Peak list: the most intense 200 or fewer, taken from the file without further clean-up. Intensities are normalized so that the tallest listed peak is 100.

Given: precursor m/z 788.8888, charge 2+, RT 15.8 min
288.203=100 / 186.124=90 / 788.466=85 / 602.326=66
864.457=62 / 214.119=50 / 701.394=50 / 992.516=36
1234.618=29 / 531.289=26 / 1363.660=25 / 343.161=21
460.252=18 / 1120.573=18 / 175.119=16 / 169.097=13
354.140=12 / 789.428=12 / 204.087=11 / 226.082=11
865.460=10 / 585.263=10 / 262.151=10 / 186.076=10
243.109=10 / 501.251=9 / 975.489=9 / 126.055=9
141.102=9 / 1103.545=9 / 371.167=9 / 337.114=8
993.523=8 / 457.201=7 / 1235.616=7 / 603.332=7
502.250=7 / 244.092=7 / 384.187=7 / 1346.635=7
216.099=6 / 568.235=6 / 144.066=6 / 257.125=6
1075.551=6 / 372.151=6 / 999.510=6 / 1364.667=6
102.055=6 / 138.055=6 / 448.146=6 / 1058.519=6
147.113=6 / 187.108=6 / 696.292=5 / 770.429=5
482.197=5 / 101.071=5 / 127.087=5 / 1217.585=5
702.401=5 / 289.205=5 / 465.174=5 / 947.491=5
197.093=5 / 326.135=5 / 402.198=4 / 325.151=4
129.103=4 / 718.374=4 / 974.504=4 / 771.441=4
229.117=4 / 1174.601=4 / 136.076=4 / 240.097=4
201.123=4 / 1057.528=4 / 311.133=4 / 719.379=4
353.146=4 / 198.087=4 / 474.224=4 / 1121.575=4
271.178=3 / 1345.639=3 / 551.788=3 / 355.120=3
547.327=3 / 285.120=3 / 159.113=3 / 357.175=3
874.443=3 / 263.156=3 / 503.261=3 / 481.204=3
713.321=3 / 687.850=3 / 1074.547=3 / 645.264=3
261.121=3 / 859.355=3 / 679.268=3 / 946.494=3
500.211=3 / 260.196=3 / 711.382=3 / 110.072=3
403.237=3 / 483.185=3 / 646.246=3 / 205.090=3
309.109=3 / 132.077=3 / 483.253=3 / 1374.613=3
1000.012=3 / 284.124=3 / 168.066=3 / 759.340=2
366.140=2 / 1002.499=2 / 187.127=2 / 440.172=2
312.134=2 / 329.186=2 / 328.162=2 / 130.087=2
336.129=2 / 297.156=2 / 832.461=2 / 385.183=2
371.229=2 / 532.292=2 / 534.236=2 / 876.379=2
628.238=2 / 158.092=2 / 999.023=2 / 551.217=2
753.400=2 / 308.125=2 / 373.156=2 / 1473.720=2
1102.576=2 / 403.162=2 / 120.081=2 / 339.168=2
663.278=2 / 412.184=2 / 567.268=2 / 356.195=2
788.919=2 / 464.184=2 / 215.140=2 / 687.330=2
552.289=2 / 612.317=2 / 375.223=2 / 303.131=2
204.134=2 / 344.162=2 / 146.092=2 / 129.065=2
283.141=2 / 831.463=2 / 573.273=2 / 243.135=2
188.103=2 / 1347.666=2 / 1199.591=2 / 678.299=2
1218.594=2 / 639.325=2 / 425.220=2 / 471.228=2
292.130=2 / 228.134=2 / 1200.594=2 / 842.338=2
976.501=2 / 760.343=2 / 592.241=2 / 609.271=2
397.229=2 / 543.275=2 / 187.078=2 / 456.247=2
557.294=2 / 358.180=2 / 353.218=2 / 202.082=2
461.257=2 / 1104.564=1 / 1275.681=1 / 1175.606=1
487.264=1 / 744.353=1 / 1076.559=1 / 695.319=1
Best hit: NVENQQYVAAGDLR, 99%
Modifications: none
Molecular formula: C66H105N21O24
Bond coverage: 11 of 13
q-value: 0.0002
Protein: Fatty acid synthase subunit beta (FAS1, P07149)
Organism: Saccharomyces cerevisiae
Observed mass: 1575.763 Da
Assigned peaks: 101.071: immonium Q; 102.055: immonium E; 129.065: AG internal; 136.076: immonium Y; 158.092: y1-17; 175.119: y1; 186.124: a2; 187.127: a2+i; 197.093: b2-17; 201.123: VE-28 internal; 214.119: b2; 216.099: EN-28 internal; 226.082: EN-18 internal; 229.117: VE internal; 243.109: NQ internal; 244.092: EN internal; 257.125: QQ internal; 271.178: y2-17; 288.203: y2; 289.205: y2+i; 292.130: QY internal; 325.151: b3-18; 326.135: b3-17; 343.161: b3; 344.162: b3+i; 354.140: ENQ-18 internal; 357.175: AGDL internal; 358.180: AGDL internal+i; 371.167: NQQ internal; 372.151: ENQ internal; 373.156: ENQ internal+i; 457.201: b4; 460.252: y4; 461.257: y4+i; 500.211: ENQQ internal; 531.289: y5; 532.292: y5+i; 551.788: y10-18^2; 552.289: y10-18^2+i; 568.235: b5-17; 585.263: b5; 602.326: y6; 603.332: y6+i; 696.292: b6-17; 701.394: y7; 702.401: y7+i; 713.321: b6; 859.355: b7-17; 864.457: y8; 865.460: y8+i; 876.379: b7; 974.504: y9-18; 975.489: y9-17; 976.501: y9-17+i; 992.516: y9; 993.523: y9+i; 1103.545: y10-17; 1120.573: y10; 1121.575: y10+i; 1217.585: y11-17; 1218.594: y11-17+i; 1234.618: y11; 1235.616: y11+i; 1345.639: y12-18; 1346.635: y12-17; 1363.660: y12; 1364.667: y12+i

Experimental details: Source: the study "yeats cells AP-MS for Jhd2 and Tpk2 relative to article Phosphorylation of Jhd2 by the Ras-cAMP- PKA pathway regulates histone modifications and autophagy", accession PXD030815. The sample is from Saccharomyces cerevisiae. Recorded for this sample: material: affinity-purified protein complexes from cell lysate; medium: YPD rich medium; time: grown to OD600 1.0; extract: anti-FLAG or IgG bead affinity purification, on-bead trypsin digest. Digestion protease: trypsin. Spectra were recorded on Q Exactive HF using HCD fragmentation.